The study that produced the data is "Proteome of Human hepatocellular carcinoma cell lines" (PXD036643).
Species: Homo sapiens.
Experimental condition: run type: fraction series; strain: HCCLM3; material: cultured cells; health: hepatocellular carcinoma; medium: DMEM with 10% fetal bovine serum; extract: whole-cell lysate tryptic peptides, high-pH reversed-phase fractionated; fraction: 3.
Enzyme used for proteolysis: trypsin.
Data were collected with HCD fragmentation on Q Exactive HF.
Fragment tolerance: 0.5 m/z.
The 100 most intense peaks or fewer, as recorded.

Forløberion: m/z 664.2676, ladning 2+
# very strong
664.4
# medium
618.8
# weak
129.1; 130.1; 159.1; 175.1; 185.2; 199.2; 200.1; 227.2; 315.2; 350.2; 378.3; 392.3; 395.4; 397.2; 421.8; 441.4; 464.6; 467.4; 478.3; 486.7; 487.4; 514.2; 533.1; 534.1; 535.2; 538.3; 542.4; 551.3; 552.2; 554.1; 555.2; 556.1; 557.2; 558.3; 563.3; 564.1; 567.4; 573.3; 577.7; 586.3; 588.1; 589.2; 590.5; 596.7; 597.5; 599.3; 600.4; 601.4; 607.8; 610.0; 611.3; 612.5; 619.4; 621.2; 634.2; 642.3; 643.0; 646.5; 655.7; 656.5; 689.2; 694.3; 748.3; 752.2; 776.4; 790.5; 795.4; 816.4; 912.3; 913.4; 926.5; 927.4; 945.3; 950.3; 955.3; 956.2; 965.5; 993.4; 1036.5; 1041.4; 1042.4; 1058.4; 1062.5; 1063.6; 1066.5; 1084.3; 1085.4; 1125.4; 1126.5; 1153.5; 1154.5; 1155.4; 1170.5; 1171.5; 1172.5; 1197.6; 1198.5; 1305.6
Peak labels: 175.1 -> y1, 392.3 -> y3, 689.2 -> y5, 790.5 -> y6, 950.3 -> y7, 551.3 -> y8^2, 607.8 -> y9^2, 227.2 -> b2, 378.3 -> b3, 538.3 -> b4, 776.4 -> b6, 993.4 -> b8, 1153.5 -> b9, 535.2 -> y4-NH3, 1084.3 -> y8-NH3, 621.2 -> b5-H2O, 199.2 -> a2, 350.2 -> a3, 748.3 -> a6, 965.5 -> a8, 655.7 -> parent-H2O^2, 1085.4 -> y8-NH3 13C
Putative peptide: IIEC(+57.02)THC(+57.02)GC(+57.02)R with a sodium ion in place of a proton (+21.982 Da); the site is not settled (probable)
Protein match: Protein BUD31 homolog (BUD31, P41223)
Observed mass: 1326.521 Da